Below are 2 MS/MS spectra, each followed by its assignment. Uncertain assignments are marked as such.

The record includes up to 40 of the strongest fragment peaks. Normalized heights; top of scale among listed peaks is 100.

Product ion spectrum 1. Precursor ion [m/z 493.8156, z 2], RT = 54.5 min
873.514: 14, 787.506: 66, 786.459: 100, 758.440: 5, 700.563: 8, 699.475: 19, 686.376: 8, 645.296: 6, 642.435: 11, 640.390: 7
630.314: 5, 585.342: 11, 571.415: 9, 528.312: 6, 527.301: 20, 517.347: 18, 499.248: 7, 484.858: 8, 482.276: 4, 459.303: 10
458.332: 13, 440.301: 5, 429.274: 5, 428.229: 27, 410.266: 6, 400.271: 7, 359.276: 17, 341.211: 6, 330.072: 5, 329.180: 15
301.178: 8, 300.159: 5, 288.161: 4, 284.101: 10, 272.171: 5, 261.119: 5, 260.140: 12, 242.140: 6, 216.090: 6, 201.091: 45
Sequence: SLSGAIVVLK (90%)
PTMs: none; Calculated mass: 985.6172 Da
Peaks accounted for: 288.16 b3, 359.28 y3, 458.33 y4, 571.42 y5, 642.44 y6, 699.48 y7

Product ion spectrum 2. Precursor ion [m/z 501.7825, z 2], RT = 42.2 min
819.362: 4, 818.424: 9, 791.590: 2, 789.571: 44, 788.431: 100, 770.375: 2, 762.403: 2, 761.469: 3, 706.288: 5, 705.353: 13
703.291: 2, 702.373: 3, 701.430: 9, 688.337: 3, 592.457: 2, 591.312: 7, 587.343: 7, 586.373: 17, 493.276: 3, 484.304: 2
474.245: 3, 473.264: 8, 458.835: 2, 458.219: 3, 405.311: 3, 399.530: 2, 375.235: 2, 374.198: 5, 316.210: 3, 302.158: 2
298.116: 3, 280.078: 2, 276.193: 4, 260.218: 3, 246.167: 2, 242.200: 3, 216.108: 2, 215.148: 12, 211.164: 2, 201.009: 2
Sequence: TISDLVQAR (70%)
Peaks accounted for: 493.28 p-NH3++, 586.37 y5, 788.43 y7

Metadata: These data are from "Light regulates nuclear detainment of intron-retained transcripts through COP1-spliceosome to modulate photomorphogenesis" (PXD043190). Derived from Arabidopsis thaliana. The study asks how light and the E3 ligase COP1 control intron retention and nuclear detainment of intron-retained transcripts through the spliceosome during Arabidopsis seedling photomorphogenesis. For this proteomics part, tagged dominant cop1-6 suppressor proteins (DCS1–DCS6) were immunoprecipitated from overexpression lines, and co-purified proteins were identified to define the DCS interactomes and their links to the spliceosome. The sample: genotype: DCS6 overexpression (YFP tag); treatment: immunoprecipitation bait DCS6 (YFP tag). Peptides were generated by digestion with trypsin. Acquisition: HCD on Orbitrap Fusion.